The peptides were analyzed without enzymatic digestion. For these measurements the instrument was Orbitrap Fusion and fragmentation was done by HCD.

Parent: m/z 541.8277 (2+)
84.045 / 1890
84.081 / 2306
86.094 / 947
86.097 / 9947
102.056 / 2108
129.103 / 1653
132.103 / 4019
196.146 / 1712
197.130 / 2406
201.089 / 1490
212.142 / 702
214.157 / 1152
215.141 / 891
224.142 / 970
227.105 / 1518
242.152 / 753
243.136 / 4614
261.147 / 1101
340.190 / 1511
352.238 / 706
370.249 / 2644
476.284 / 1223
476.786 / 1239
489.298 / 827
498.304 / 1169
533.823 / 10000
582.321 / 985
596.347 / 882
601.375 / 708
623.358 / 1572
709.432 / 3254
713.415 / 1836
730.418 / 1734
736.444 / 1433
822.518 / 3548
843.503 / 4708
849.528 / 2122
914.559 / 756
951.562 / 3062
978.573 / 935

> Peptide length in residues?
9 residues long.

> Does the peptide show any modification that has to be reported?
The answer is no.

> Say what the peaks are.
- y1 +L, 132.10
- y2 +E, 261.15
- y6, 713.42
- b3 +KIQ, 370.25
- b5 +PE, 596.35
- b6 +I, 709.43
- b7 +L, 822.52
- b8 +E, 951.56
- b8++, 476.28
- y2-H2O, 243.14
- b3-H2O, 352.24
- int IQ-CO, 214.16
- int PE, 227.11
- int IQ, 242.15
- int PEI, 340.19
- int PEILE, 582.32
- immonium E-H2O, 84.05
- immonium K-NH3, 84.08
- immonium L/I, 86.10
- immonium E, 102.06
- b8++ 13C, 476.79

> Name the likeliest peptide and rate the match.
KIQPEILEL
How sure: very high